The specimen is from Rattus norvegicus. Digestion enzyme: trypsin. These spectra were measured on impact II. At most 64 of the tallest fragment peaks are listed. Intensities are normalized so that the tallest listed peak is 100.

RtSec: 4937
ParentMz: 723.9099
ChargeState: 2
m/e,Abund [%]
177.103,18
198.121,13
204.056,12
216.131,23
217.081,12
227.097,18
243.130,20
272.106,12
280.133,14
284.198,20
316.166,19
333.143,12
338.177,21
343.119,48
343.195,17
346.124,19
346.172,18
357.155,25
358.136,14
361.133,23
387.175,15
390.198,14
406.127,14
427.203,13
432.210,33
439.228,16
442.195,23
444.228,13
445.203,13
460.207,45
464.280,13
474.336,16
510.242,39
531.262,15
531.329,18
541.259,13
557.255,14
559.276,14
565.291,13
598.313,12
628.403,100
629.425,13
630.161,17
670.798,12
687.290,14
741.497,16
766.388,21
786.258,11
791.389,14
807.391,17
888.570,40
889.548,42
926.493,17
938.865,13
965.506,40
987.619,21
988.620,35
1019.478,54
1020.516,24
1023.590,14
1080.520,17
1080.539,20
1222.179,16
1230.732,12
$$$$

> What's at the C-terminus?
That is lysine (K).

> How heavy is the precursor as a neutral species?
Using (m/z − 1.00728) × 2, the mass is 1445.805 Da.

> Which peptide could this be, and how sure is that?
SESGVVFLPGLLTK
Estimated probability: 99%

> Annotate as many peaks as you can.
474.336 y4; 628.403 y6; 741.497 y7; 888.570 y8; 987.619 y9; 1230.732 y12; 217.081 b2; 361.133 b4; 460.207 b5; 559.276 b6; 343.119 b4-H2O; 442.195 b5-H2O; 541.259 b6-H2O; 333.143 a4; 432.210 a5; 284.198 GLL internal

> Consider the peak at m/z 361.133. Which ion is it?
Ion b4 is the peak at m/z 361.133: the first 4 residues (SESG), charge 1+.

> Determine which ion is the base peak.
The peak at m/z 628.403 belongs to y6, i.e. the last 6 residues (PGLLTK), charge 1+.